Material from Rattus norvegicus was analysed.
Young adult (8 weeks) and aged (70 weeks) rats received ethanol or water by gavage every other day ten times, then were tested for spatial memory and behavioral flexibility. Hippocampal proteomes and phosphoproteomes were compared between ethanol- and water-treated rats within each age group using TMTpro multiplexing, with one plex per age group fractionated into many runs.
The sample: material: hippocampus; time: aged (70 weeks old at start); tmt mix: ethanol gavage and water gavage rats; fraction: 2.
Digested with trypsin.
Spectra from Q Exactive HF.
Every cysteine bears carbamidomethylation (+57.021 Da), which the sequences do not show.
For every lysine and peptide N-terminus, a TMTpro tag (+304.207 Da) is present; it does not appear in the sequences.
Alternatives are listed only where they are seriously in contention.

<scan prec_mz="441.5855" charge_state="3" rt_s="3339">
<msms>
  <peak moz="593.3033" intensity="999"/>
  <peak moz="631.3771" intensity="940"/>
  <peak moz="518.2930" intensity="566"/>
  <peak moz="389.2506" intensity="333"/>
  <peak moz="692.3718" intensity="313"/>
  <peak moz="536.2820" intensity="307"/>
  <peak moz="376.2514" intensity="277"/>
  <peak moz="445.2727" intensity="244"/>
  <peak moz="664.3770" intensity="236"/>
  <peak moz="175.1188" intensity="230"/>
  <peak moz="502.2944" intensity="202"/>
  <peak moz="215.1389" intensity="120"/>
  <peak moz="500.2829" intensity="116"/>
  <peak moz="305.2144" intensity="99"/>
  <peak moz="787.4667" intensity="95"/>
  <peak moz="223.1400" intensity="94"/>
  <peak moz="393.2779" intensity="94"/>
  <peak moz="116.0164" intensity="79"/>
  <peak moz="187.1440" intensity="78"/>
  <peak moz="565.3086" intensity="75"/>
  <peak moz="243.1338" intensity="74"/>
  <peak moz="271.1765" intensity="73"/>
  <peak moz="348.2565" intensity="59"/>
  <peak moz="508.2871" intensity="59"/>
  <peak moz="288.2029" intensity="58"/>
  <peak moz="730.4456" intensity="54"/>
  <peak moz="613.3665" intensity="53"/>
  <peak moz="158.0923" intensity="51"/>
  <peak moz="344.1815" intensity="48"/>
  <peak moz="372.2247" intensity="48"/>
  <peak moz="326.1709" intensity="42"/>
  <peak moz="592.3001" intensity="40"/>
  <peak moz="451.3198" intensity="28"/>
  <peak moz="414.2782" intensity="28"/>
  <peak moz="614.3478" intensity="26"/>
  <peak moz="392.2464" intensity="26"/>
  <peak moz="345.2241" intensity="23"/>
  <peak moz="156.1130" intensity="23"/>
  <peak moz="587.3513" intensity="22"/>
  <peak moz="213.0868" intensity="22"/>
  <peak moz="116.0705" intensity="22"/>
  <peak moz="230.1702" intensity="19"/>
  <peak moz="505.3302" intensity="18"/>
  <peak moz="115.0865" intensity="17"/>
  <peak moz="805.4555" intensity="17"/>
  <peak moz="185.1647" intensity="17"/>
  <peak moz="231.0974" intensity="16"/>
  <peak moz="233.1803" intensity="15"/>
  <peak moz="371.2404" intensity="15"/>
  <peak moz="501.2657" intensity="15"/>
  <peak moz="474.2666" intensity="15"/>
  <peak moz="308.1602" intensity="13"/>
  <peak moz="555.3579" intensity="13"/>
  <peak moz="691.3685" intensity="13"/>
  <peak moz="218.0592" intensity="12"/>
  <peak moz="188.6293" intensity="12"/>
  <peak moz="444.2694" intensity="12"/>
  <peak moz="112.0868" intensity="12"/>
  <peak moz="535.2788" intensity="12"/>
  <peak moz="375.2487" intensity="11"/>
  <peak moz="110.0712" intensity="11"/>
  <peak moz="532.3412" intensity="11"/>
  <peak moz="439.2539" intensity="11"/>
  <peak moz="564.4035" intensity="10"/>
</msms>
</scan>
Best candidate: ACGVLETIR, almost certain, 99%
PTMs: only the fixed ones; Molecular formula: C50[13C]7H100N14[15N]2O17S; Bonds covered: 8 of 8; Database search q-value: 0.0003; Measured neutral mass: 1321.735 Da; Order not fixed by the main ion series: none
Interpreted peaks: 112.0868 Imm-R-NH3, 158.0923 y1-NH3, 175.1188 y1, 187.1440 int(TI-CO), 213.0868 int(ET-H2O), 215.1389 int(TI), 218.0592 int(CG), 231.0974 int(ET), 243.1338 int(LE), 271.1765 y2-NH3, 288.2029 y2, 305.2144 whole tag, 326.1709 int(LET-H2O), 344.1815 int(LET), 348.2565 a1, 371.2404 y3-H2O, 372.2247 y3-NH3, 376.2514 b1, 389.2506 y3, 500.2829 y4-H2O, 501.2657 y4-NH3, 508.2871 a2, 518.2930 y4, 536.2820 b2, 565.3086 a3, 593.3033 b3, 613.3665 y5-H2O, 614.3478 y5-NH3, 631.3771 y5, 664.3770 a4, 692.3718 b4, 730.4456 y6, 787.4667 y7, 805.4555 b5